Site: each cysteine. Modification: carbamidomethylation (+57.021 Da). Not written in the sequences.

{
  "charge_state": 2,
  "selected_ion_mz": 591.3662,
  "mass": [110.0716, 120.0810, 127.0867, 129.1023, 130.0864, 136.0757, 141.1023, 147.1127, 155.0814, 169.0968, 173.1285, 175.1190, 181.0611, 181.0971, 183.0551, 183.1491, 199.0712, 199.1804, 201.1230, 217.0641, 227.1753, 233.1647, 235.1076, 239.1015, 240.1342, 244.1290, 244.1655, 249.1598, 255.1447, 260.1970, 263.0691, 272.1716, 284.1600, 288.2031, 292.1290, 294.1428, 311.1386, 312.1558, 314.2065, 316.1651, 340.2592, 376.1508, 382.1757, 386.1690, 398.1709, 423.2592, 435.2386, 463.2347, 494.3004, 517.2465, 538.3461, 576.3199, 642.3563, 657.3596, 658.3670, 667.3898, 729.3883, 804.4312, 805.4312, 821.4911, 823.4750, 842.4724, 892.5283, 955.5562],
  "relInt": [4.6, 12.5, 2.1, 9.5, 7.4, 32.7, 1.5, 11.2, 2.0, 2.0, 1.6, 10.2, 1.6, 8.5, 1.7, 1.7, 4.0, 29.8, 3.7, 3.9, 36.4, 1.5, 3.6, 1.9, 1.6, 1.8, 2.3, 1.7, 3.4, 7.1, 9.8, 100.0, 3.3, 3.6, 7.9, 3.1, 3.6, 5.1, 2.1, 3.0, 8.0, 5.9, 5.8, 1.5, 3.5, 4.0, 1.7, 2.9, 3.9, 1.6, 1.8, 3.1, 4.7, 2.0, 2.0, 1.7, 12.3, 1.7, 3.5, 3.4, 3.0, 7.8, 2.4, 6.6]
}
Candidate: ILLLSGVVDPR
Estimated confidence: 99%
Chemical formula: C54H96N14O15 | Calculated monoisotopic mass: 1180.7180 Da | Precursor error: -0.1 ppm | Cleavages seen: 6 of 10 | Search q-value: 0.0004 | Precursor neutral mass: 1180.718 Da | Termini: one end was not made by the enzyme | Order not shown by the fragments: G6-D9
Labelled peaks:
internal LS-CO: 173.1285
y1: 175.1190
a2: 199.1804
internal LS: 201.1230
b2: 227.1753
internal SGV: 244.1290
y2-NH3: 255.1447
y2: 272.1716
internal VDP: 312.1558
internal LLS: 314.2065
b3: 340.2592
y6: 642.3563
y7: 729.3883
y8: 842.4724
y9: 955.5562

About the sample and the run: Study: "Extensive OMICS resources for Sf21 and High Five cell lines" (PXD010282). The study's record names Spodoptera frugiperda and Trichoplusia ni. Recorded for this sample: strain: Sf21; material: cells; extract: tryptic peptides, high pH reversed-phase prefractionated; method: MaxQuant Andromeda peak list, HCD FTMS. Cleaved with trypsin. The software merged each recognised isotope cluster into one peak at charge 1.